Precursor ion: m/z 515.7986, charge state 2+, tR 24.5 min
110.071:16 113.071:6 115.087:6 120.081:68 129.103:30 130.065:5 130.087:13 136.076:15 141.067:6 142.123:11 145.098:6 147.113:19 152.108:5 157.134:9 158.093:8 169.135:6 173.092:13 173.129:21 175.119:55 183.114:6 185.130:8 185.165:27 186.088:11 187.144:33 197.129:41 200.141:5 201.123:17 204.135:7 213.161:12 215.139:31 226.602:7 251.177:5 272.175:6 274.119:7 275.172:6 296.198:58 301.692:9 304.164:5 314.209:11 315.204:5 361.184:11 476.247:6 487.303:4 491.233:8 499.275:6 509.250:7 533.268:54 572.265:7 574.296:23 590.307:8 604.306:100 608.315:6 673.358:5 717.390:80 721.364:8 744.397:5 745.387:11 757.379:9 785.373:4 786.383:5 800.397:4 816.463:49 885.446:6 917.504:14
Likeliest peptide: LTVIAGTAER
Match confidence: confident
Close rivals: none close
Molecular formula: C44H79N13O15 | Mass error: +0.8 ppm | Share of listed intensity explained: 62% | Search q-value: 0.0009 | Observed mass: 1029.583 Da | Termini: one end was not made by the enzyme | Residues the ladder does not order: T7-A8
Fragment matches: {"145.098": "internal TA-CO", "157.134": "internal IA-CO", "158.093": "y(1)-NH3+", "173.092": "internal TA", "173.129": "internal TV-CO", "175.119": "y(1)+", "183.114": "internal TV-H2O", "185.130": "internal IA", "185.165": "internal VI-CO", "187.144": "a(2)+", "197.129": "b(2)-H2O+", "201.123": "internal TV", "213.161": "internal VI", "215.139": "b(2)+", "296.198": "b(3)-H2O+", "304.164": "y(2)+", "314.209": "b(3)+", "476.247": "y(4)+", "533.268": "y(5)+", "604.306": "y(6)+", "717.390": "y(7)+", "816.463": "y(8)+", "917.504": "y(9)+"}

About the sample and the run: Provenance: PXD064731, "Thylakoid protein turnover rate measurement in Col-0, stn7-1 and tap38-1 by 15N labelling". This sample is of Arabidopsis thaliana origin. The study asks how state transitions affect thylakoid protein turnover in Arabidopsis. In vivo 15N labelling was used to measure turnover rates in wild type Col-0 and in stn7-1 and tap38-1 knockout mutants, which are locked in State I and State II respectively. Only two wild-type runs, at labelling time points T0 and T1, are present here. Conditions of this sample: strain: Col-0; genotype: wild type; treatment: 15N metabolic labelling. Protease: trypsin. Fragment spectra were generated by HCD and measured on Orbitrap Exploris 240.